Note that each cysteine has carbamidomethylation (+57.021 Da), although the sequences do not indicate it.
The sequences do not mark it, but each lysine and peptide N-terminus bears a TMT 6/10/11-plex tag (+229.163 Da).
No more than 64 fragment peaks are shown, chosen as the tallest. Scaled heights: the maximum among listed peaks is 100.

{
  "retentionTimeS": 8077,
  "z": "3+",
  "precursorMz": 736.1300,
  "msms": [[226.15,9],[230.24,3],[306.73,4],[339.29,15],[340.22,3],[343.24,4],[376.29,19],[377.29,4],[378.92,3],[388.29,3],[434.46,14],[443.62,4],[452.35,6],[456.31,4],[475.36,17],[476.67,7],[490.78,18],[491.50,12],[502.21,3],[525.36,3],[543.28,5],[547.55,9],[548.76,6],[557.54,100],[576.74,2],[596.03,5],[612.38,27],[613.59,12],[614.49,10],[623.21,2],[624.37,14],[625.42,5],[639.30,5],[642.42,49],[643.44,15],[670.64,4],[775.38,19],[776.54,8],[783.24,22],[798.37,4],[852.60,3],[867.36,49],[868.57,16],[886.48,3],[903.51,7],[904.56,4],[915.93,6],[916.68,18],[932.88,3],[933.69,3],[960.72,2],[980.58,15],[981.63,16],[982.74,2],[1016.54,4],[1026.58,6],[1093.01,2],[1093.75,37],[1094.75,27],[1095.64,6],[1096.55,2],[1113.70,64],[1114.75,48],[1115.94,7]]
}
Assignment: IISVPQIIPLQYHVK (99%)
Modifications: only the fixed ones
Error: +1.2 ppm
Bonds covered: 13 of 14
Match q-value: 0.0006
Precursor neutral mass: 2205.368 Da
Peak identities:
| m/z | ion |
|---|---|
| 376.29 | y1+ |
| 475.36 | y2+ |
| 612.38 | y3+ |
| 306.73 | y3++ |
| 775.38 | y4+ |
| 388.29 | y4++ |
| 903.51 | y5+ |
| 452.35 | y5++ |
| 1016.54 | y6+ |
| 1113.70 | y7+ |
| 557.54 | y7++ |
| 670.64 | y9++ |
| 783.24 | y11++ |
| 343.24 | b1+ |
| 456.31 | b2+ |
| 543.28 | b3+ |
| 642.42 | b4+ |
| 434.46 | b6++ |
| 980.58 | b7+ |
| 490.78 | b7++ |
| 1093.75 | b8+ |
| 547.55 | b8++ |
| 596.03 | b9++ |
| 886.48 | y5-NH3+ |
| 525.36 | b3-H2O+ |
| 624.37 | b4-H2O+ |
| 377.29 | y1+ M+1 |
| 625.42 | b4-H2O+ M+1 |
| 643.44 | b4+ M+1 |
| 776.54 | y4+ M+1 |
| 904.56 | y5+ M+1 |
| 1094.75 | b8+ M+1 |
| 1114.75 | y7+ M+1 |

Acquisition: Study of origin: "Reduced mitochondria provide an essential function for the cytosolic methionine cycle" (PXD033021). The sample derives from Paratrimastix pyriformis. The sample: material: cells; tmt channels: differential centrifugation subcellular fractions (LOPIT). Protease used: trypsin. Measured on Orbitrap Fusion (CID). MS2 resolution: low (0.5 m/z tolerance).